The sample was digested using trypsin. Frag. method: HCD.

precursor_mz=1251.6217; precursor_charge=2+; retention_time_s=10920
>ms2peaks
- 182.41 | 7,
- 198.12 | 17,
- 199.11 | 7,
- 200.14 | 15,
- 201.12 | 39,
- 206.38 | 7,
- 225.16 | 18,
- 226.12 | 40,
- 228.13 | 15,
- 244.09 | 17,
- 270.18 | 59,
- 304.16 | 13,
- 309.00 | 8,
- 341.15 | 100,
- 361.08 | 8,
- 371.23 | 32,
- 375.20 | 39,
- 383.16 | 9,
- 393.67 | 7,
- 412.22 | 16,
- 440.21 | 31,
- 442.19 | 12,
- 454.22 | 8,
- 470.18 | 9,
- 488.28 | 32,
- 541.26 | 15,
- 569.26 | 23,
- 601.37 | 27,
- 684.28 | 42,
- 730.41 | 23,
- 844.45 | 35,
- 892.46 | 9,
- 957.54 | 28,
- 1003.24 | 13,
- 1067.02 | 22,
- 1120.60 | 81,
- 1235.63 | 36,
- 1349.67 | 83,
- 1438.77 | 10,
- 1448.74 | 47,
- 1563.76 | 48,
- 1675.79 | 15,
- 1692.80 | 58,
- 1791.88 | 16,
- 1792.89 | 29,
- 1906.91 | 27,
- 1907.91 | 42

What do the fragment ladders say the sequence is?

The precursor at m/z 1251.6217 with charge 2+ has a neutral mass of 2501.229 Da.

y ions: C-terminus first, starting mass water plus a proton (19.018):
y2 304.16: +285.14 = a gap, perhaps E + R, or V + W
y3 375.20: +71.04 = A
y4 488.28: +113.08 = L/I
y5 601.37: +113.09 = L/I
y6 730.41: +129.04 = E
y7 844.45: +114.04 = N
y8 957.54: +113.09 = L/I
y9 1120.60: +163.06 = Y
y10 1235.63: +115.03 = D
y11 1349.67: +114.04 = N
y12 1448.74: +99.07 = V
y13 1563.76: +115.02 = D
y14 1692.80: +129.04 = E
y15 1791.88: +99.08 = V
y16 1906.91: +115.03 = D
MH+ exceeds the last y ion by 595.33, corresponding to an unresolved gap

b series, reading in from the N-terminus, initial value a proton (1.007):
b? 270.18: +269.17 = a gap, perhaps L/I + R
b? 371.23: +101.05 = T

Across the two ladders, b 371.23 to the complement of y 1906.91: 225.10 = a gap, perhaps P + Q

Combined: <gap 269.17>T<gap 225.10>DVEDVNDYLNELLA<gap 285.14>. These steps give only the mass of each gap. Each L may be isoleucine.

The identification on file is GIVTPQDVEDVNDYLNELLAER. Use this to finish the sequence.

The gap of 269.17 is GIV, calculated 269.174.
The gap of 225.10 is PQ, calculated 225.111.
The gap of 285.14 is ER, calculated 285.144.
Its calculated mass is 2501.229 Da, and the precursor gives 2501.229.

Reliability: near certain
Fragment assignments: y2 = 304.16 | y3 = 375.20 | y4 = 488.28 | y5 = 601.37 | y6 = 730.41 | y7 = 844.45 | y8 = 957.54 | y9 = 1120.60 | y10 = 1235.63 | y11 = 1349.67 | y12 = 1448.74 | y13 = 1563.76 | y14 = 1692.80 | y15 = 1791.88 | y16 = 1906.91 | b3 = 270.18 | b4 = 371.23 | y14-NH3 = 1675.79 | int(PQ-CO) = 198.12 | int(TP) = 199.11 | int(LN-CO) = 200.14 | int(VT) = 201.12 | int(PQ) = 226.12 | int(LN) = 228.13 | int(QD) = 244.09 | int(PQD) = 341.15 | int(PQDV) = 440.21 | int(TPQD) = 442.19 | int(PQDVE) = 569.26 | int(PQDVED) = 684.28 | y15+i = 1792.89 | y16+i = 1907.91